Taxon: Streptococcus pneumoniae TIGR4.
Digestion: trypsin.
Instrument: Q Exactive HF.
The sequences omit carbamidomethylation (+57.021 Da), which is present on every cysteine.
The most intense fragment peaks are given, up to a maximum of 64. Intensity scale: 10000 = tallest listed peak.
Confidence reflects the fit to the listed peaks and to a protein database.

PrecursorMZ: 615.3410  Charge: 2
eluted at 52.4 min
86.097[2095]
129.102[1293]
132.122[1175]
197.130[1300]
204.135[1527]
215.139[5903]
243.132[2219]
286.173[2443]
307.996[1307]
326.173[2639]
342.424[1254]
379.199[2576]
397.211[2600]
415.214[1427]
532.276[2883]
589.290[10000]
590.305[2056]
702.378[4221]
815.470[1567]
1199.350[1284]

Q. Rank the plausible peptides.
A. EITALIGPSGSGK - almost certain

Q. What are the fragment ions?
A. imm L/I at 86.097; y1-H2O at 129.102; y2 at 204.135; a2 at 215.139; b2 at 243.132; b3-H2O at 326.173; b4-H2O at 397.211; b4 at 415.214; y6 at 532.276; y7 at 589.290; y8 at 702.378; y9 at 815.470

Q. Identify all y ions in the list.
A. y2, y6, y7, y8 and y9.